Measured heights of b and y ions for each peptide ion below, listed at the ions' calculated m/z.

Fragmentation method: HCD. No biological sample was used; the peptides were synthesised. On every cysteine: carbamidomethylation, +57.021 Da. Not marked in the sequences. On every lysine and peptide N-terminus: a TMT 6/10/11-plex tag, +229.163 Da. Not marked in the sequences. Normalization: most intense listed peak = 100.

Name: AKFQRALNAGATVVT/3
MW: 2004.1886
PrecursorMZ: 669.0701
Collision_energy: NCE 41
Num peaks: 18
120.066 26 y1
219.134 27 y2
301.207 7 b1
329.736 3 b2 2+
403.270 3 b3 2+
467.300 5 b4 2+
545.350 10 b5 2+
580.869 6 b6 2+
637.411 8 b7 2+
658.465 4 b2
694.432 23 b8 2+
729.951 15 b9 2+
758.462 100 b10 2+
793.980 74 b11 2+
805.534 1 b3
844.504 35 b12 2+
894.038 3 b13 2+
933.592 1 b4

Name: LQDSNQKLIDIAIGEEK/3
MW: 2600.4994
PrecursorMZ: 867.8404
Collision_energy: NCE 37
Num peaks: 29
343.254 43 b1
376.276 59 y1
471.313 19 b2
505.318 29 y2
586.340 65 b3
634.361 11 y3
636.869 50 b7 2+
673.372 13 b4
691.382 62 y4
693.411 29 b8 2+
749.953 13 b9 2+
787.415 16 b5
804.466 41 y5
807.467 100 b10 2+
844.024 2 y11 2+
864.009 14 b11 2+
875.504 32 y6
899.527 16 b12 2+
915.473 20 b6
956.069 2 b13 2+
988.588 30 y7
1008.591 8 y14 2+
1103.615 17 y8
1113.623 3 b16 2+
1216.699 8 y9
1272.731 9 b7
1329.783 5 y10
1385.815 5 b8
1613.926 7 b10

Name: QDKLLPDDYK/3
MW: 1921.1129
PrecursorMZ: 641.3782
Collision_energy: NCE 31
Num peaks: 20
358.229 3 b1
376.276 4 y1
415.760 6 b3 2+
433.727 8 y5 2+
472.302 22 b4 2+
473.256 14 b2
528.845 100 b5 2+
539.339 22 y2
577.371 2 b6 2+
634.884 26 b7 2+
654.366 16 y3
692.398 27 b8 2+
725.440 17 y8 2+
769.393 4 y4
782.953 7 y9 2+
866.446 59 y5
943.598 3 b4
979.530 5 y6
1056.682 7 b5
1092.614 2 y7

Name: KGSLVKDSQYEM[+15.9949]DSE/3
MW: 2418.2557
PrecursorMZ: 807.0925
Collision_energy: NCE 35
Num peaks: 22
148.060 30 y1
235.092 41 y2
294.218 7 b1 2+
322.728 4 b2 2+
366.244 15 b3 2+
422.786 22 b4 2+
472.321 30 b5 2+
497.155 8 y4
587.428 14 b1
626.197 3 y5
644.450 3 b2
650.950 28 b6 2+
708.463 100 b7 2+
731.482 3 b3
751.979 26 b8 2+
816.008 72 b9 2+
844.566 8 b4
897.540 32 b10 2+
943.634 7 b5
962.061 51 b11 2+
1035.579 4 b12 2+
1093.093 3 b13 2+

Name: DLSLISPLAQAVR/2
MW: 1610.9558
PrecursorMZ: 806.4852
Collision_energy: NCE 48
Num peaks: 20
175.119 45 y1
274.187 6 y2
345.197 100 b1
458.281 30 b2
473.283 6 y4
544.320 8 y5
545.313 70 b3
657.404 5 y6
658.397 51 b4
754.457 9 y7
771.481 17 b5
841.489 11 y8
858.513 14 b6
954.573 4 y9
955.566 2 b7
1067.657 2 y10
1068.650 2 b8
1154.689 4 y11
1267.773 7 y12
1437.851 1 b12

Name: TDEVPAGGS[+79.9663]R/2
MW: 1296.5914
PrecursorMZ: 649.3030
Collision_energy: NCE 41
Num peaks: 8
175.119 23 y1
331.218 12 b1
446.245 61 b2
575.287 100 b3
674.356 50 b4
771.409 5 b5
842.446 7 b6
899.467 2 b7

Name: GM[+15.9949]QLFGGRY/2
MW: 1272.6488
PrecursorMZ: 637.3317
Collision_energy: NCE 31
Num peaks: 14
182.081 52 y1
287.192 43 b1
338.182 13 y2
434.227 13 b2
452.225 35 y4
546.795 78 b8 2+
562.286 74 b3
599.294 52 y5
675.370 100 b4
712.378 65 y6
822.438 74 b5
840.436 83 y7
879.460 43 b6
936.481 26 b7